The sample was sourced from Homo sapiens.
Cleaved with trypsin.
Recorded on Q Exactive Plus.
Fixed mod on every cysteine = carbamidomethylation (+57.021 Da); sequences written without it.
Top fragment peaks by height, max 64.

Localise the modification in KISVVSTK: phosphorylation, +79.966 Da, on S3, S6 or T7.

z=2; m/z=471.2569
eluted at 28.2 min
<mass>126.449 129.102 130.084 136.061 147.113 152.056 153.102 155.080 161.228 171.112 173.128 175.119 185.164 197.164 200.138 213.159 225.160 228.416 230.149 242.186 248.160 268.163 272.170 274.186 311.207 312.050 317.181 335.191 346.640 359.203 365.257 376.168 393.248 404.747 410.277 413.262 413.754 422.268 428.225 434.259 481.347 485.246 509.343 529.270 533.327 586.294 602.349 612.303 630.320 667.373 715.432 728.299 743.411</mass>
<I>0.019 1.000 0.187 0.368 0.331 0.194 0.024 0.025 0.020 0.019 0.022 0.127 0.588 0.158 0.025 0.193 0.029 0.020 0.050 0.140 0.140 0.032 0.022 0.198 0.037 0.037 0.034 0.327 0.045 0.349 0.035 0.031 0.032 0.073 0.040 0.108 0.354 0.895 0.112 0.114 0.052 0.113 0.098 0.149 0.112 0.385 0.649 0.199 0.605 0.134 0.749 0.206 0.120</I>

S3 accounts for y(3) at 335.191, y(4) at 434.259 and y(5) at 533.327, which S6 cannot do. Take y(2) at 248.160, y(3) at 335.191 and y(4) at 434.259: this evidence fits S3 and not T7. Site assignment: S3 (KIS(+79.97)VVSTK).

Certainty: 99%
Matched peaks:
| m/z | ion |
|---|---|
| 147.11 | y(1) |
| 248.16 | y(2) |
| 335.19 | y(3) |
| 434.26 | y(4) |
| 533.33 | y(5) |
| 242.19 | b(2) |
| 129.10 | y(1)-H2O |
| 130.08 | y(1)-NH3 |
| 230.15 | y(2)-H2O |
| 317.18 | y(3)-H2O |
| 602.35 | y(6)-H3PO4 |
| 715.43 | y(7)-H3PO4 |
| 225.16 | b(2)-NH3 |
| 311.21 | b(3)-H3PO4 |
| 410.28 | b(4)-H3PO4 |
| 509.34 | b(5)-H3PO4 |
| 422.27 | precursor-H3PO4(2+) |